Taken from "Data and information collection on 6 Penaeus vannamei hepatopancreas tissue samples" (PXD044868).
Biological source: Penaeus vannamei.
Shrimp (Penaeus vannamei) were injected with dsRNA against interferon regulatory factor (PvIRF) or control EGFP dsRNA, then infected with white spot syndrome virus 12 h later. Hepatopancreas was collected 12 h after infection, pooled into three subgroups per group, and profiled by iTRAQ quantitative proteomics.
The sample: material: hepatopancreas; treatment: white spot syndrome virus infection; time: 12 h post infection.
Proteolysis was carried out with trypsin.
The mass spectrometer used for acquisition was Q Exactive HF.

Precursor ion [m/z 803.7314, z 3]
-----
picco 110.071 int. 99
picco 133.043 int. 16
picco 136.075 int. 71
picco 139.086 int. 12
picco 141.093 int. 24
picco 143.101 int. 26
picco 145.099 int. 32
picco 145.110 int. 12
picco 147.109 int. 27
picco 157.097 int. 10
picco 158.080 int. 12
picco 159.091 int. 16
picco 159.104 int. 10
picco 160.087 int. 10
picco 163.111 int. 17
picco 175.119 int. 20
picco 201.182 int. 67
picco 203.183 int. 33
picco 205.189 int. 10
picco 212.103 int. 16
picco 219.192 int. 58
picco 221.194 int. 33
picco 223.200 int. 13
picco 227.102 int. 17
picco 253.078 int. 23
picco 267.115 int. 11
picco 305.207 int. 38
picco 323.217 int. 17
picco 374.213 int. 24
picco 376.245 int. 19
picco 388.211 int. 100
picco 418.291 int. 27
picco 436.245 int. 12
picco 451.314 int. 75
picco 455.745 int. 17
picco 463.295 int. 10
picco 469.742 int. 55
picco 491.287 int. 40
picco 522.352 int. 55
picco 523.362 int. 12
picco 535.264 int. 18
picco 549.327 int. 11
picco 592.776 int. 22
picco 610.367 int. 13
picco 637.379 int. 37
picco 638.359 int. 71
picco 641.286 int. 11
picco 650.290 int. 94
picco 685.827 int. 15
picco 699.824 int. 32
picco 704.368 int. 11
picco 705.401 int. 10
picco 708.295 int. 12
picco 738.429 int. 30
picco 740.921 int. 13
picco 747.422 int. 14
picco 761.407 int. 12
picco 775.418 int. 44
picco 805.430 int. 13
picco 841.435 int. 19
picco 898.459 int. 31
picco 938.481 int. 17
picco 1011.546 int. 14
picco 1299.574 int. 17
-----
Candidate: (itraq8)-WFHYMN(deam)DVLC(cam)TDAK(itraq8)
Est. probability: 99%
Modified residues: an iTRAQ 8-plex tag on the N-terminus, deamidation on N6, carbamidomethylation on C10 and an iTRAQ 8-plex tag on K14
Chemical formula: C95[13C]14H161N25[15N]2O30S2
Monoisotopic mass: 2408.1754 Da
Matched intensity: 56%
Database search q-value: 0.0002
Source protein: C-type lectin (C7M84_007127, A0A3R7M7S8)
Taxon: Penaeus vannamei
Measured neutral mass: 2408.172 Da
Residues the ladder does not order: none
Peak assignments:
110.071	H immonium
133.043	C(cam) immonium
136.075	Y immonium
159.091	W immonium
388.211	b3^2+
451.314	y1
463.295	a1
469.742	b4^2+
491.287	b1
522.352	y2
535.264	b5^2+
592.776	b6^2+
610.367	a2
637.379	y3
638.359	b2
641.286	b7-H2O^2+
650.290	b7^2+
699.824	b8^2+
738.429	y4
747.422	a3
775.418	b3
898.459	y5
938.481	b4
1011.546	y6
1299.574	b7